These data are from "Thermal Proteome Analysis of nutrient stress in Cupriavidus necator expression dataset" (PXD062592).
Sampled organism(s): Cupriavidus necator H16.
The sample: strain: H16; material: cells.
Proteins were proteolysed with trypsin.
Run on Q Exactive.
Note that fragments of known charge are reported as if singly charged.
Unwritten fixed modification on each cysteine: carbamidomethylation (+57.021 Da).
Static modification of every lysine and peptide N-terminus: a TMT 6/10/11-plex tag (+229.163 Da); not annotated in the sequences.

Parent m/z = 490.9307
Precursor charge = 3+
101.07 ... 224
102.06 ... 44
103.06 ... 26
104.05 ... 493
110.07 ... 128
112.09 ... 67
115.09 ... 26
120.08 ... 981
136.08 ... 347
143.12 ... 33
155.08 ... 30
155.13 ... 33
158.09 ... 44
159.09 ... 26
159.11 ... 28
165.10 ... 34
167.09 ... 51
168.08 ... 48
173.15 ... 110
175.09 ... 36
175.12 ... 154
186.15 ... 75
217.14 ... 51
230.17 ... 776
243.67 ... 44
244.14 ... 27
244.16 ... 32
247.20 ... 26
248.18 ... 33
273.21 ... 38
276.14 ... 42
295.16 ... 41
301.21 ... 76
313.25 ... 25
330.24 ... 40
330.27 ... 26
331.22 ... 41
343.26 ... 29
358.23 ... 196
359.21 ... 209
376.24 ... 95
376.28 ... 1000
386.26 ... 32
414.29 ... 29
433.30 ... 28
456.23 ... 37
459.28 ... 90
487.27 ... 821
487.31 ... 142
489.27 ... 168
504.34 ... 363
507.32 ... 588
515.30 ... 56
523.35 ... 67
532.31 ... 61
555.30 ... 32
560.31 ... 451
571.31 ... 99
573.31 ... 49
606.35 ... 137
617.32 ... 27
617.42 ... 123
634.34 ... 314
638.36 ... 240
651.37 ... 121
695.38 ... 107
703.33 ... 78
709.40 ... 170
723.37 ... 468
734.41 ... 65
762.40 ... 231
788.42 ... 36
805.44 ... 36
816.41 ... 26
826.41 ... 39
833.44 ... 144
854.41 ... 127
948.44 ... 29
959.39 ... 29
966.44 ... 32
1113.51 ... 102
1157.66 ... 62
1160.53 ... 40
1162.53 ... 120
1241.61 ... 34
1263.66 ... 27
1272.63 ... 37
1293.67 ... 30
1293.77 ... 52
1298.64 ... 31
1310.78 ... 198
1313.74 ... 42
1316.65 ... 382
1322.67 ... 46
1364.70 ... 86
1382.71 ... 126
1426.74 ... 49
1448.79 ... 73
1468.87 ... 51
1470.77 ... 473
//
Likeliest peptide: EQFQAMMK
Estimated probability: 99%
Modifications: only the fixed ones; Molecular formula: C59[13C]8H109N13[15N]2O17S2; Calculated mass: 1469.7776 Da; Precursor mass error: -5.0 ppm; Matched intensity: 49%; Cleavages seen: 7 of 7; Protein: peptidylprolyl isomerase (H16_A1514, Q0KBH5); Location: 248-255; Organism: Cupriavidus necator; Stretches of unproven order: none
Peak identities: 376.28 = y1 +K, 507.32 = y2 +M, 638.36 = y3 +M, 709.40 = y4 +A, 359.21 = b1 +E, 487.27 = b2 +Q, 634.34 = b3 +F, 762.40 = b4 +Q, 833.44 = b5 +A, 617.32 = b3-NH3, 816.41 = b5-NH3, 331.22 = a1, 459.28 = a2, 606.35 = a3, 734.41 = a4, 805.44 = a5, 276.14 = internal QF, 101.07 = Q immonium, 102.06 = E immonium, 104.05 = M immonium, 120.08 = F immonium, 230.17 = whole tag